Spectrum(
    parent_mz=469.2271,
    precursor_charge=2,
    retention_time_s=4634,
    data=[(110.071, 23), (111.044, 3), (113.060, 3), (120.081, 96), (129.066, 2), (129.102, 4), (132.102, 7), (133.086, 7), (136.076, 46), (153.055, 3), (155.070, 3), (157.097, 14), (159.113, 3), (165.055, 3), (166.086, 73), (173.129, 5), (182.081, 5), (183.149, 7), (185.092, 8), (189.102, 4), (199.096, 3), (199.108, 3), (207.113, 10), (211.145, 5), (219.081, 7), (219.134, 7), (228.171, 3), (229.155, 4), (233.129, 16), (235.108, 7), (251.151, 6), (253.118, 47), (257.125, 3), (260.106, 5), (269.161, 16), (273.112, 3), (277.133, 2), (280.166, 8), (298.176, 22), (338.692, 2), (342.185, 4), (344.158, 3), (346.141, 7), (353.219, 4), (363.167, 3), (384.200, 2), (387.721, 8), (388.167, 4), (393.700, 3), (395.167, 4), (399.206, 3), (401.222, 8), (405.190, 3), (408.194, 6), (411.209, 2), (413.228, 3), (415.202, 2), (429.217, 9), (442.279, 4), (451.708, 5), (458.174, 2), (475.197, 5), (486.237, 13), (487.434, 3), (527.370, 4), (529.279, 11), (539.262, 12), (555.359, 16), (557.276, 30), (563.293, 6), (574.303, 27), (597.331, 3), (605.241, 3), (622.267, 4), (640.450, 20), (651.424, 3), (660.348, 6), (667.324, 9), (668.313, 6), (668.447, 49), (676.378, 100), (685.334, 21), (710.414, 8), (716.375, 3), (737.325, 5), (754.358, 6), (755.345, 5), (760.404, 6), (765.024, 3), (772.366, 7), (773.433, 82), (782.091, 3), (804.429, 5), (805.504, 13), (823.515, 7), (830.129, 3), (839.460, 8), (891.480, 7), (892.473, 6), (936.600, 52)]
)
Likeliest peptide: SPLMGAQSF (very high)
PTMs: none
Theoretical neutral mass: 936.4375 Da
Species: Homo sapiens
Observed mass: 936.440 Da
Stretches of unproven order: S1-P2
Peaks accounted for: imm. F = 120.081, y1 = 166.086, y2 = 253.118, b6 = 557.276, b3 = 298.176, b7 = 685.334, a2 = 157.097, b5 = 486.237, b6-H2O = 539.262, a6 = 529.279, b4 = 429.217, b7-H2O = 667.324, a4 = 401.222, b3-H2O = 280.166, b2 = 185.092, b8 = 772.366, y2-H2O = 235.108, b8-H2O = 754.358, b7-NH3 = 668.313, b8-NH3 = 755.345, MGA internal = 260.106, y6-H2O = 622.267, PLM internal = 342.185, MGAQ internal = 388.167, GAQS internal = 344.158, PLMG internal = 399.206, GAQ internal = 257.125, y3-H2O = 363.167, b4-H2O = 411.209

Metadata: The specimen is from Homo sapiens. Recorded for this sample: material: primary tumor tissue (colon); clinical group: colorectal adenocarcinoma; extract: HLA class I peptides (W6/32 immunoprecipitation). The peptides were not produced by a protease digestion step. Instrument used: Orbitrap Ascend.